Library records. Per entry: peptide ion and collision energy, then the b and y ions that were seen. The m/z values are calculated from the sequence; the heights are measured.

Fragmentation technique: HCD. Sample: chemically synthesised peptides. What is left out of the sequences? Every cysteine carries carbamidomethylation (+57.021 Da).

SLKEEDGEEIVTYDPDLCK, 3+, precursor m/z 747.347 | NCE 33
1229.590:2 b11
1130.521:12 b10
1110.514:11 y9
1017.437:41 b9
1011.445:35 y8
910.398:19 y7
888.395:11 b8
759.352:4 b7
747.334:36 y6
702.330:7 b6
632.307:100 y5
615.298:2 b11^2+
587.304:5 b5
565.764:2 b10^2+
535.254:6 y4
509.222:9 b9^2+
444.701:2 b8^2+
420.228:18 y3
329.218:2 b3
316.657:2 y5^2+
307.143:26 y2
201.123:11 b2
147.113:3 y1

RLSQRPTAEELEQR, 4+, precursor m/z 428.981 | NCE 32
674.347:7 y5
641.349:8 b11^2+
584.807:100 b10^2+
545.304:22 y4
520.286:86 b9^2+
485.283:1 b4
455.764:40 b8^2+
432.220:63 y3
420.246:14 b7^2+
321.196:7 b5^2+
304.179:6 b8^3+
303.178:49 y2
273.156:4 y4^2+
270.192:1 b2
175.119:26 y1

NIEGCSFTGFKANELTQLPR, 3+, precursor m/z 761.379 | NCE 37
1474.801:35 y13
1373.754:42 y12
1316.732:20 y11
1169.664:62 y10
1041.569:100 y9
1028.002:22 y18^2+
970.532:45 y8
963.481:22 y17^2+
934.970:7 y16^2+
856.489:17 y7
854.954:20 y15^2+
811.438:8 y14^2+
737.904:19 y13^2+
727.446:37 y6
687.380:15 y12^2+
614.362:32 y5
585.336:7 y10^2+
513.314:15 y4
385.256:18 y3
357.177:17 b3
272.172:42 y2
228.134:48 b2
175.119:18 y1

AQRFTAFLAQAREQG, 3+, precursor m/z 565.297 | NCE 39
1019.527:3 y9
1006.547:7 b9
935.510:14 b8
872.458:20 y8
822.426:92 b7
759.374:100 y7
688.337:77 y6
681.375:5 b12^2+
675.357:69 b6
604.320:21 b5
603.325:20 b11^2+
560.279:60 y5
510.267:2 y9^2+
503.272:5 b4
489.242:16 y4
411.716:2 b7^2+
356.204:17 b3
338.182:2 b6^2+
204.098:3 y2
200.103:29 b2